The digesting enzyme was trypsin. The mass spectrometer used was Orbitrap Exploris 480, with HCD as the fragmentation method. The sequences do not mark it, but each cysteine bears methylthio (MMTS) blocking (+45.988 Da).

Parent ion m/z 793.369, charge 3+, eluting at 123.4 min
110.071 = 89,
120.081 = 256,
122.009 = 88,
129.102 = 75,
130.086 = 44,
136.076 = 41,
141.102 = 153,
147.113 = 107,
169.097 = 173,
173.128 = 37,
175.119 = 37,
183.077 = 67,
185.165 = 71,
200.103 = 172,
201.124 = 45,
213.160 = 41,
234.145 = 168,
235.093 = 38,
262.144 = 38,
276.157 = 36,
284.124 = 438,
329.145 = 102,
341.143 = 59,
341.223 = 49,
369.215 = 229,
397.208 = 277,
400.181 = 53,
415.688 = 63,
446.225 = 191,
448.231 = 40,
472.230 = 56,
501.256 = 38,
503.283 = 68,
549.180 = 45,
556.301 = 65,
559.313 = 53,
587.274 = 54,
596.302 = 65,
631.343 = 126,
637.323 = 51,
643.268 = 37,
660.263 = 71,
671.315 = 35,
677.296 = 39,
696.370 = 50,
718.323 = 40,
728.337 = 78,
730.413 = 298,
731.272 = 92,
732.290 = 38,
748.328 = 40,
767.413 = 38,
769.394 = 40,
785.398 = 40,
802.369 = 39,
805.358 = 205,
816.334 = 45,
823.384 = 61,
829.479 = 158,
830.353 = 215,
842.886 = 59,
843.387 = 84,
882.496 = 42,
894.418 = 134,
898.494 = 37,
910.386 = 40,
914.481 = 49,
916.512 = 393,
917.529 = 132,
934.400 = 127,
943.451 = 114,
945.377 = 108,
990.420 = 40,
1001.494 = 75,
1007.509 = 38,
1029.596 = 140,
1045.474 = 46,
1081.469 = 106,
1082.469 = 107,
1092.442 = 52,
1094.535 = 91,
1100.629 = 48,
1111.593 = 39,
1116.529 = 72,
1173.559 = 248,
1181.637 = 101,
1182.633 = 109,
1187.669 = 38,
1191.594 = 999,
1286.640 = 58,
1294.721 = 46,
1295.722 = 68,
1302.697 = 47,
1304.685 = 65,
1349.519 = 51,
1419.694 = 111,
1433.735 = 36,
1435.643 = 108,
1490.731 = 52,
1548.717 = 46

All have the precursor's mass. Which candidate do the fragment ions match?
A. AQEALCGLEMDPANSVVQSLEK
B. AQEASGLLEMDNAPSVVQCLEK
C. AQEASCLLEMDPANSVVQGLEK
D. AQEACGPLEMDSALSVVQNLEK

AQEACGPLEMDSALSVVQNLEK, choice D.

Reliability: 0.90
Peak labels: 129.102 -> y1-H2O+ | 130.086 -> y1-NH3+ | 147.113 -> y1+ | 183.077 -> b2-NH3+ | 200.103 -> b2+ | 276.157 -> y2+ | 329.145 -> b3+ | 397.208 -> int GPLE | 400.181 -> b4+ | 503.283 -> y4+ | 549.180 -> b5+ | 631.343 -> y5+ | 730.413 -> y6+ | 816.334 -> b8+ | 829.479 -> y7+ | 898.494 -> y8-H2O+ | 916.512 -> y8+ | 945.377 -> b9+ | 1029.596 -> y9+ | 1100.629 -> y10+ | 1187.669 -> y11+ | 1302.697 -> y12+ | 1349.519 -> b13+ | 1433.735 -> y13+